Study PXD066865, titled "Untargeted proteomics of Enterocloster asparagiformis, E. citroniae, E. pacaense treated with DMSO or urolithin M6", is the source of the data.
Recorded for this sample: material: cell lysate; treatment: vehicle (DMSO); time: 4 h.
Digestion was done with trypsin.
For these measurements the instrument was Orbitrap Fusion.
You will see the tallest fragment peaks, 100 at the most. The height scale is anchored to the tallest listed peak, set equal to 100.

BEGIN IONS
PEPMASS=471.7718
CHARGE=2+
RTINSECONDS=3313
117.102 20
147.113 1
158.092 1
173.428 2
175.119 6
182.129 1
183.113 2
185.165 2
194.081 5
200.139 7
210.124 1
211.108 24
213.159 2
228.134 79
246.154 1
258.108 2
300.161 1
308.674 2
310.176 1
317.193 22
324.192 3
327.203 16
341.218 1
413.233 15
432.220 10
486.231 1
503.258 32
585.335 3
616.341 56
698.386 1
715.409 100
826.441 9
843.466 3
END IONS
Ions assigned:
715.409,y7
228.134,b2
616.341,y6
503.258,y5
211.108,b2-NH3
317.193,y3
327.203,b3
413.233,y8-H2O++
432.220,y4
826.441,y8-NH3
200.139,a2
175.119,y1
843.466,y8
185.165,int. VL-CO
258.108,int. ADA
308.674,y6++
213.159,int. VL
210.124,b2-H2O
246.154,y2
486.231,y5-NH3
698.386,y7-NH3
310.176,b3-NH3
341.218,int. QVL
158.092,y1-NH3
Candidate: VQVLADAAR
Estimated probability: 0.99
PTMs: none | Molecular formula: C40H71N13O13 | Calculated mass: 941.5294 Da | Mass error: -0.4 ppm | Cleavages seen: 8 of 8 | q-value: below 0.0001 | Protein match: Large ribosomal subunit protein uL18 (rplR, A0ABV1DAH1) | Species: Enterocloster hominis